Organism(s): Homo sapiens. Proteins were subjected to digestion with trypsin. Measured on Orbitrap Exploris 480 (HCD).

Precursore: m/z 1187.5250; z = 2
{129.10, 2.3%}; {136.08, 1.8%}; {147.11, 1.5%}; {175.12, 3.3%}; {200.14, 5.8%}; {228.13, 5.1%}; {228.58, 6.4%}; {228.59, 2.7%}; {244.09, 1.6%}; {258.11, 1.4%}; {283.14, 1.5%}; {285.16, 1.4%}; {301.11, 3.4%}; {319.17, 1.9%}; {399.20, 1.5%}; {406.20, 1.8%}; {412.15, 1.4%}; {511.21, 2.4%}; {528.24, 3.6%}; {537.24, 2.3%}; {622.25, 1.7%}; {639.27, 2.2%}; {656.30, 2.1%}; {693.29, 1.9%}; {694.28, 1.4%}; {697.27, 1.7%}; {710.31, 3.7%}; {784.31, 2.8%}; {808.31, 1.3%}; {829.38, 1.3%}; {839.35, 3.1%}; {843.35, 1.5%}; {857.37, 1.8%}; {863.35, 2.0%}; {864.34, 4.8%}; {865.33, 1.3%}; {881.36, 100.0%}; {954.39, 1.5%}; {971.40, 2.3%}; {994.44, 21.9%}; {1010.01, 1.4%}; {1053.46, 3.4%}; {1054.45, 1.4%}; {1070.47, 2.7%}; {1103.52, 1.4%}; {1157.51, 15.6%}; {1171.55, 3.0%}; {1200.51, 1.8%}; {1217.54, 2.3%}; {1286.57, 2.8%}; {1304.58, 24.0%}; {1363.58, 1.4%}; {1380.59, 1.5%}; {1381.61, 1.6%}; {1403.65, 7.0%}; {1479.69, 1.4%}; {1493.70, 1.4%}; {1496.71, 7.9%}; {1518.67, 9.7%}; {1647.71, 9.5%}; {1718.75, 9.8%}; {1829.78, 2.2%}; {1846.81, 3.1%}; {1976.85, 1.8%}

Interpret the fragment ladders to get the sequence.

For the precursor at m/z 1187.5250 in charge state 2+, the neutral mass is 2373.035 Da.

y fragments, read from the C-terminus, starting with one water and one proton (19.018):
y1 175.12: +156.10 = R
y3 319.17: +144.05 = maybe G + S; order not shown
y4 406.20: +87.03 = S
y5 537.24: +131.04 = M
y6 697.27: +160.03 = C(+57.02)
y7 784.31: +87.04 = S
y8 881.36: +97.05 = P
y9 994.44: +113.08 = L/I
y10 1157.51: +163.07 = Y
y11 1304.58: +147.07 = F
y12 1403.65: +99.07 = V
y13 1518.67: +115.02 = D
y14 1647.71: +129.04 = E
y15 1718.75: +71.04 = A
y16 1846.81: +128.06 = Q
Step from the last y ion to MH+: 527.23 = residues not identified by this step

b series | from N-terminus | start H+ (1.007):
b2 228.13: +227.12 = maybe A + R, or L/I + N, or Q + V; order not shown
b3 285.16: +57.03 = G
b4 399.20: +114.04 = N
b5 528.24: +129.04 = E
b6 656.30: +128.06 = Q
b? 971.40: +315.10 = residues not identified by this step
b? 1070.47: +99.07 = V
b? 1217.54: +147.07 = F
b? 1380.59: +163.05 = Y

That gives {227.12}GNEQAEDVFYLPSC(+57.02)MS{144.05}R; these steps do not settle the rest. Any L could be I.

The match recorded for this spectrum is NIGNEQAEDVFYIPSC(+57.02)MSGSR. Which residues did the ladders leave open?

227.12 = NI (calculated 227.127)
144.05 = GS (calculated 144.053)
The whole peptide comes to 2373.037 Da, against 2373.035 measured.

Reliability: secure
Fragment ions: 136.08 = imm Y, 175.12 = y1, 200.14 = a2, 228.13 = b2, 244.09 = int(NE), 258.11 = int(EQ), 285.16 = b3, 301.11 = int(GNE), 319.17 = y3, 399.20 = b4, 406.20 = y4, 511.21 = b5-NH3, 528.24 = b5, 537.24 = y5, 639.27 = b6-NH3, 656.30 = b6, 697.27 = y6, 710.31 = b7-NH3, 784.31 = y7, 839.35 = b8-NH3, 863.35 = y8-H2O, 864.34 = y8-NH3, 881.36 = y8, 954.39 = b9-NH3, 971.40 = b9, 994.44 = y9, 1053.46 = b10-NH3, 1070.47 = b10, 1157.51 = y10, 1200.51 = b11-NH3, 1217.54 = b11, 1286.57 = y11-H2O, 1304.58 = y11, 1363.58 = b12-NH3, 1380.59 = b12, 1403.65 = y12, 1493.70 = b13, 1518.67 = y13, 1647.71 = y14, 1718.75 = y15, 1829.78 = y16-NH3, 1846.81 = y16